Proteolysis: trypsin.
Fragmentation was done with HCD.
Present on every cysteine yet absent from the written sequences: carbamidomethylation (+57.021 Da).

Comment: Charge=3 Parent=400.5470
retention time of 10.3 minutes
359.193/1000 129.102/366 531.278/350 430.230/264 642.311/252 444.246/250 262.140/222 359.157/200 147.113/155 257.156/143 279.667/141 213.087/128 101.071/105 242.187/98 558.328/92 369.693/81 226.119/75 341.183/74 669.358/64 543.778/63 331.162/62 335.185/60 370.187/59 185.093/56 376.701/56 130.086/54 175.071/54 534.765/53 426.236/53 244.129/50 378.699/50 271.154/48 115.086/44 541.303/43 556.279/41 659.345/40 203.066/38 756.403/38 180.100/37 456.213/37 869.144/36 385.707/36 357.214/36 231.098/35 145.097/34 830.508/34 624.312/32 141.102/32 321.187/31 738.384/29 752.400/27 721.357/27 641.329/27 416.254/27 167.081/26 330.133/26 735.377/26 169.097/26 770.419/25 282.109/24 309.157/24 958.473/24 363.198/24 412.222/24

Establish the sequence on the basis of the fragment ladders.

The precursor's neutral mass is 1198.619 Da, given m/z 400.5470 and charge 3+.

Reading the y ions from the C-terminus, with water plus a proton (19.018) as the start:
y1 147.113: +128.095 = K
y2 262.140: +115.027 = D
y3 359.193: +97.053 = P
y4 430.230: +71.037 = A
y5 531.278: +101.048 = T
y6 659.345: +128.067 = Q
Delta mass, final y ion to intact peptide (MH+): 540.28 = a gap of unknown composition

The b ladder begins at 1.007 (a proton) and is read from the N-terminus:
b2 242.187: +241.180 = a mass that would fit K + L/I
b3 357.214: +115.027 = D
b4 444.246: +87.032 = S
b5 541.303: +97.057 = P
b6 669.358: +128.055 = Q

Sequence with mass gaps: <241.180>DSPQTAPDK.

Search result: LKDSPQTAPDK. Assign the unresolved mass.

241.180 Da is LK, whose residues add up to 241.179.
Whole peptide: calculated 1198.619 Da, measured 1198.619.

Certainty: 0.99
Peak assignments:
147.11 y1
262.14 y2
359.19 y3
180.10 y3²⁺
430.23 y4
531.28 y5
659.35 y6
378.70 y7²⁺
543.78 y10²⁺
242.19 b2
357.21 b3
444.25 b4
541.30 b5
271.15 b5²⁺
669.36 b6
335.19 b6²⁺
385.71 b7²⁺
129.10 y1-H2O
130.09 y1-NH3
244.13 y2-H2O
341.18 y3-H2O
412.22 y4-H2O
641.33 y6-H2O
642.31 y6-NH3
738.38 y7-H2O
369.69 y7-H2O²⁺
370.19 y7-NH3²⁺
426.24 b4-H2O
752.40 b7-H2O
376.70 b7-H2O²⁺
416.25 a4
141.10 int AP-CO
167.08 int SP-H2O
169.10 int AP
175.07 int DS-CO
185.09 int SP
203.07 int DS
213.09 int PD
226.12 int PQ
331.16 int KDS
101.07 immonium Q